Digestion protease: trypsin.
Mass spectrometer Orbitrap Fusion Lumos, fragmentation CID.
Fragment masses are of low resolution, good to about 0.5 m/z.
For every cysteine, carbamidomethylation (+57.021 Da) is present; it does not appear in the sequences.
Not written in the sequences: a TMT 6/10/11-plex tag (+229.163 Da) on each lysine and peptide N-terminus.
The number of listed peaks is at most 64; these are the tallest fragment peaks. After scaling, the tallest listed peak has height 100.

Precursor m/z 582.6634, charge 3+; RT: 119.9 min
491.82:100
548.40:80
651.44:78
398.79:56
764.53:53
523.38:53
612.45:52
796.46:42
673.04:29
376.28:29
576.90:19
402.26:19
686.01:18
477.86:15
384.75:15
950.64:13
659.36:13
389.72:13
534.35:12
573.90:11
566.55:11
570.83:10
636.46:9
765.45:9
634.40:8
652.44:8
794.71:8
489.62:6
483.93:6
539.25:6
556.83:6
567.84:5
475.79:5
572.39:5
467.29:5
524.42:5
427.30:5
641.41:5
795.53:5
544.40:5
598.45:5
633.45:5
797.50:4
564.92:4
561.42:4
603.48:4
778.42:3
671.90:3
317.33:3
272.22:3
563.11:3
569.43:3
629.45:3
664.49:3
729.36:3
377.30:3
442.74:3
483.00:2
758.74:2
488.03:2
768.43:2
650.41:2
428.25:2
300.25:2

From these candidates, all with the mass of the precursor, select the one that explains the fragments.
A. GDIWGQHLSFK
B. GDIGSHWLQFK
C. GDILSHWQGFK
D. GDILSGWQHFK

Best fit: B
Counting the matched b and y ions gives 7 for A, 17 for B, 6 for C and 7 for D.

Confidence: 0.99
Identified fragments:
376.28 → y(1)
523.38 → y(2)
651.44 → y(3)
764.53 → y(4)
950.64 → y(5)
475.79 → y(5)++
673.04 → y(9)++
402.26 → b(2)
572.39 → b(4)
659.36 → b(5)
796.46 → b(6)
398.79 → b(6)++
491.82 → b(7)++
548.40 → b(8)++
612.45 → b(9)++
686.01 → b(10)++
633.45 → y(3)-H2O
634.40 → y(3)-NH3
641.41 → b(5)-H2O
778.42 → b(6)-H2O
389.72 → b(6)-H2O++
576.90 → precursor-H2O+++
377.30 → y(1) M+1
524.42 → y(2) M+1
652.44 → y(3) M+1
765.45 → y(4) M+1
797.50 → b(6) M+1